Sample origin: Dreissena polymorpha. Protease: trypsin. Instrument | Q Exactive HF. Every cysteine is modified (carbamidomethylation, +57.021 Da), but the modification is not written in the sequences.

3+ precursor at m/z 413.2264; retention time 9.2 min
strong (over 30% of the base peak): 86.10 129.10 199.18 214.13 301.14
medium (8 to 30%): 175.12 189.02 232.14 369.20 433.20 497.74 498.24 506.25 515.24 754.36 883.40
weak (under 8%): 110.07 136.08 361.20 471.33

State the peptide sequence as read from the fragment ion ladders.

The uncharged mass of the precursor at m/z 413.2264 (3+) is 1236.657 Da.

Reading from the C-terminal end, the y series starts at water plus a proton (19.018):
y1 175.12: +156.10 = R
y2 232.14: +57.02 = G
y3 369.20: +137.06 = H
y4 498.24: +129.04 = E
y6 754.36: +256.12 = maybe Q + Q
y7 883.40: +129.04 = E
Mass difference, last y ion to MH+: 354.26 = residues left unassigned

So far the sequence reads (354.26 Da)E(256.12 Da)EHGR, with masses in place of the unread parts.

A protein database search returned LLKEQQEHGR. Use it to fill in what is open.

354.26 = LLK (calculated 354.263)
256.12 = QQ (calculated 256.117)
The whole peptide comes to 1236.657 Da, against 1236.657 measured.

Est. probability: 99%
Assigned peaks: y1+ +R = 175.12 | y2+ +G = 232.14 | y3+ +H = 369.20 | y4+ +E = 498.24 | y6+ +QQ = 754.36 | y7+ +E = 883.40 | y8++ +K = 506.25 | y2-H2O+ = 214.13 | y7-H2O++ = 433.20 | y8-NH3++ = 497.74 | a2+ = 199.18 | imm(L/I) = 86.10 | imm(H) = 110.07